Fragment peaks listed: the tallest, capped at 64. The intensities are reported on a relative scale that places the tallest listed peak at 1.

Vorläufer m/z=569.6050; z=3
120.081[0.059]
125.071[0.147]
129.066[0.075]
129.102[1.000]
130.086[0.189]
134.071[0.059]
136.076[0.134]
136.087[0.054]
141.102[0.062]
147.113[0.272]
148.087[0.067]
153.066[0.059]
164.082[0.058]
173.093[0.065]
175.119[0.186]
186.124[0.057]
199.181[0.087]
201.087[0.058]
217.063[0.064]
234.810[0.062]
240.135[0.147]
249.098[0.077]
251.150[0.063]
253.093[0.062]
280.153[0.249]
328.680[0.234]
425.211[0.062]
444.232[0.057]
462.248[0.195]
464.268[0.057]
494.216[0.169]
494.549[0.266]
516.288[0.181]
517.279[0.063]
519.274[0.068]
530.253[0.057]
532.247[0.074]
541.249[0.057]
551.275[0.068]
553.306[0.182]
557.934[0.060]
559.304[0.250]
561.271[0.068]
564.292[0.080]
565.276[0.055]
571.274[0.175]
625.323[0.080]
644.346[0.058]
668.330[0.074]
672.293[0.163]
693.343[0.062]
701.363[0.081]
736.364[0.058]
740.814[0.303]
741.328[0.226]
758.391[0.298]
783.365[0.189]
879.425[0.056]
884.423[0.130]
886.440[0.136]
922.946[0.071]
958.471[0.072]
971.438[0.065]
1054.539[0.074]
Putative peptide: LLHDEQSTDDSRYK
Match probability: 0.99
Calculated monoisotopic mass: 1705.7907 Da
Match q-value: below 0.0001
Order not shown by the fragments: E5-Q6, S11-Y13
Labelled peaks:
120.081[0.059] <?>
125.071[0.147] <?>
129.066[0.075] <?>
129.102[1.000] <y1-H2O>
130.086[0.189] <y1-NH3>
134.071[0.059] <?>
136.076[0.134] <Imm-Y>
136.087[0.054] <?>
141.102[0.062] <?>
147.113[0.272] <y1>
148.087[0.067] <?>
153.066[0.059] <?>
164.082[0.058] <?>
173.093[0.065] <?>
175.119[0.186] <?>
186.124[0.057] <?>
199.181[0.087] <a2>
201.087[0.058] <?>
217.063[0.064] <?>
234.810[0.062] <?>
240.135[0.147] <b4++>
249.098[0.077] <?>
251.150[0.063] <?>
253.093[0.062] <?>
280.153[0.249] <?>
328.680[0.234] <?>
425.211[0.062] <?>
444.232[0.057] <?>
462.248[0.195] <?>
464.268[0.057] <?>
494.216[0.169] <y12+++>
494.549[0.266] <y12+++ iso1>
516.288[0.181] <?>
517.279[0.063] <?>
519.274[0.068] <?>
530.253[0.057] <?>
532.247[0.074] <?>
541.249[0.057] <y9-H2O++>
551.275[0.068] <?>
553.306[0.182] <y4>
557.934[0.060] <?>
559.304[0.250] <?>
561.271[0.068] <?>
564.292[0.080] <?>
565.276[0.055] <?>
571.274[0.175] <?>
625.323[0.080] <?>
644.346[0.058] <?>
668.330[0.074] <y5>
672.293[0.163] <y11++>
693.343[0.062] <?>
701.363[0.081] <?>
736.364[0.058] <b6>
740.814[0.303] <y12++>
741.328[0.226] <?>
758.391[0.298] <?>
783.365[0.189] <y6>
879.425[0.056] <?>
884.423[0.130] <y7>
886.440[0.136] <?>
922.946[0.071] <?>
958.471[0.072] <?>
971.438[0.065] <y8>
1054.539[0.074] <?>

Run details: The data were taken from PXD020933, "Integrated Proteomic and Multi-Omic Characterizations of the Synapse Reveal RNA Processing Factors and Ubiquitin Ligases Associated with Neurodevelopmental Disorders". The study's record names Homo sapiens and Mus musculus. Sample conditions: strain: hiPSC-derived induced neurons; material: induced neurons; time: 3 weeks; extract: postsynaptic density fraction. Proteolysis: trypsin. The measurements used Q Exactive as the mass spectrometer and HCD for fragmentation.